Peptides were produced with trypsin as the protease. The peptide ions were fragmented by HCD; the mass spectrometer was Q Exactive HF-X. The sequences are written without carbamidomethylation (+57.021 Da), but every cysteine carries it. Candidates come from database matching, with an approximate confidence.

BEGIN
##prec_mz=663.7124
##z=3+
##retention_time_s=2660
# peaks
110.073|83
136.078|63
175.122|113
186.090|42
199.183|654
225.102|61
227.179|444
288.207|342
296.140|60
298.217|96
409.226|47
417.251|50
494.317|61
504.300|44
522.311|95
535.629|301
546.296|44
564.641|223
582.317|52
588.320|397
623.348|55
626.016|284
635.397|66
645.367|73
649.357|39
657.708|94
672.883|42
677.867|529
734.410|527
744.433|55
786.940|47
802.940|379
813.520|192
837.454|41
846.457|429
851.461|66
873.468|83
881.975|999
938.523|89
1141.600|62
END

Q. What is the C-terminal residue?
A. Arginine, symbol R.

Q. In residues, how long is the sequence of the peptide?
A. Number of residues: 18.

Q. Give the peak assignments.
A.
  881.975 y16^2
  199.183 a2
  677.867 y12^2
  734.410 y13^2
  227.179 b2
  846.457 y15^2
  588.320 y16^3
  802.940 y14^2
  288.207 y2
  626.016 y17^3
  564.641 y15^3
  175.122 y1
  298.217 b3
  522.311 b5
  657.708 precursor-H2O^3
  938.523 y17^2
  110.073 imm. H
  645.367 y5
  635.397 b6
  851.461 b16^2
  1141.600 y10
  225.102 int SH
  494.317 a5
  296.140 int ASH
  623.348 b12^2
  744.433 y6
  417.251 y3
  409.226 int LASH
  786.940 b15^2
  504.300 b5-H2O
  546.296 y4
  672.883 b13^2
  837.454 y15-H2O^2
  649.357 y11^2

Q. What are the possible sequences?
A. LLASHLGRPNGEVVEELR
Posterior probability: 99%